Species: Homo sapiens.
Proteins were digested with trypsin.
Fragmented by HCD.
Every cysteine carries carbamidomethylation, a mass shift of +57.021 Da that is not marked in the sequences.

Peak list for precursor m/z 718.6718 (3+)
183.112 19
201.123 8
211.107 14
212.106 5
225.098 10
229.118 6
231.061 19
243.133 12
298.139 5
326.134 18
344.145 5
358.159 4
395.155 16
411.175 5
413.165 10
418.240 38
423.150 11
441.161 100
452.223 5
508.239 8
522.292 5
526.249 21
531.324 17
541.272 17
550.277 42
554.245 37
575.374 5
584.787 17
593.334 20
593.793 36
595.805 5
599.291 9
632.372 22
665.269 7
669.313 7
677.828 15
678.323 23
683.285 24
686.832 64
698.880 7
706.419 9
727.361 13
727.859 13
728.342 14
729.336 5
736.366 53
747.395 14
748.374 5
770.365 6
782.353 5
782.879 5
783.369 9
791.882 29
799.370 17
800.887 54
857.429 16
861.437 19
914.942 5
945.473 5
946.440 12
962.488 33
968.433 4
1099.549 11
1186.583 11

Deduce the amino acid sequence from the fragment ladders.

Charge 3+ and m/z 718.6718 put the neutral mass of the precursor at 2152.994 Da.

y-ion ladder, read starting at the C-terminus, from H2O plus a proton (19.018):
y? 418.240: +399.222 = a gap, left open
y? 531.324: +113.084 = L/I
y? 632.372: +101.048 = T
y? 747.395: +115.023 = D
y? 861.437: +114.042 = N
y? 962.488: +101.051 = T
y? 1099.549: +137.061 = H
y? 1186.583: +87.034 = S
Final y -> MH+: 967.42 = a gap, left open

The b series goes from the N-terminus, and its starting value is a proton (1.007):
b? 211.107: +210.100 = a gap, left open
b? 326.134: +115.027 = D
b? 441.161: +115.027 = D
b? 554.245: +113.084 = L/I
b? 683.285: +129.040 = E
b? 782.353: +99.068 = V
b? 968.433: +186.080 = W

What the steps support is [210.100 Da]DDLEVWSHTNDTL[399.222 Da]; they leave the rest open. L is written for L/I.

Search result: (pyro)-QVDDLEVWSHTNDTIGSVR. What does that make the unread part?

(pyro)-QV accounts for the 210.100 gap (calc. 210.100).
GSVR accounts for the 399.222 gap (calc. 399.223).
The peptide's calculated mass is 2153.003 Da.

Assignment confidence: firm
Interpreted peaks: 418.240 y4; 531.324 y5; 632.372 y6; 747.395 y7; 861.437 y8; 962.488 y9; 1099.549 y10; 550.277 y10^2+; 1186.583 y11; 593.793 y11^2+; 686.832 y12^2+; 736.366 y13^2+; 800.887 y14^2+; 857.429 y15^2+; 914.942 y16^2+; 211.107 b2; 326.134 b3; 441.161 b4; 554.245 b5; 683.285 b6; 782.353 b7; 968.433 b8; 541.272 y10-H2O^2+; 584.787 y11-H2O^2+; 677.828 y12-H2O^2+; 678.323 y12-NH3^2+; 727.361 y13-H2O^2+; 727.859 y13-NH3^2+; 791.882 y14-H2O^2+; 423.150 b4-H2O; 665.269 b6-H2O; 183.112 a2; 298.139 a3; 413.165 a4; 526.249 a5; 201.123 internal DL-CO; 225.098 internal SH; 229.118 internal DL; 231.061 internal DD; 243.133 internal LE; 344.145 internal DDL; 358.159 internal DLE; 411.175 internal WSH